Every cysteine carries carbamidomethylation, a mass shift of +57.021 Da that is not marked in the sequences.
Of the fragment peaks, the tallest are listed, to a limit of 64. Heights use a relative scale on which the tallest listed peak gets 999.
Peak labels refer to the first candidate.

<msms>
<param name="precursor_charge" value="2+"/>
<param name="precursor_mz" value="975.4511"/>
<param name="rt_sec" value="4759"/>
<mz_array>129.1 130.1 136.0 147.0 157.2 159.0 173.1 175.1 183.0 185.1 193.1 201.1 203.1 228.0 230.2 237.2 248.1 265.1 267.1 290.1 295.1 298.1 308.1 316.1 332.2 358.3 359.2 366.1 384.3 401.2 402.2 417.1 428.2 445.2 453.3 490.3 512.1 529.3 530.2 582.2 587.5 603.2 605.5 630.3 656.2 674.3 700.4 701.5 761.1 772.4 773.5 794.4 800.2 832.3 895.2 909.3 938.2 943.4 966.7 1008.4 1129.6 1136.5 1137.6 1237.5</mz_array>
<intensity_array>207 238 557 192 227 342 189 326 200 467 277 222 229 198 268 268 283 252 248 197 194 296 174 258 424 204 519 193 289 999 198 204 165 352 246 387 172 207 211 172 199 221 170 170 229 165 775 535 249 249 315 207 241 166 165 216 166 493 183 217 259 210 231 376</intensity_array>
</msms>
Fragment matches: 175.1 y1 +R, 401.2 y3 +PE, 794.4 y6 +ETY, 909.3 y7 +D, 1008.4 y8 +V, 1136.5 y9 +Q, 1237.5 y10 +T, 185.1 b2 +LA, 332.2 b3 +M(+15.99), 157.2 a2 or y1-H2O, 966.7 prec-H2O++, 136.0 immonium Y, 402.2 y3 13C
Call: LAM(+15.99)FSFTQVDETYPER
Confidence: firm
Molecular formula: C87H128N20O29S; Theoretical neutral mass: 1948.8877 Da; Error: -0.0 ppm; Backbone bonds with an ion: 9 of 15; Protein's organism: Mycolicibacterium smegmatis

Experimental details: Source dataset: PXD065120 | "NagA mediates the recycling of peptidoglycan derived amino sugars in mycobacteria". Biological source: Mycolicibacterium smegmatis. Experimental condition: material: whole cells; medium: Middlebrook 7H9; time: mid-exponential phase (OD600 0.8); genotype: nagA deletion mutant. Cleavage enzyme: trypsin. Which instrument? Orbitrap Fusion. The fragment scans are low resolution (about ±0.5 m/z).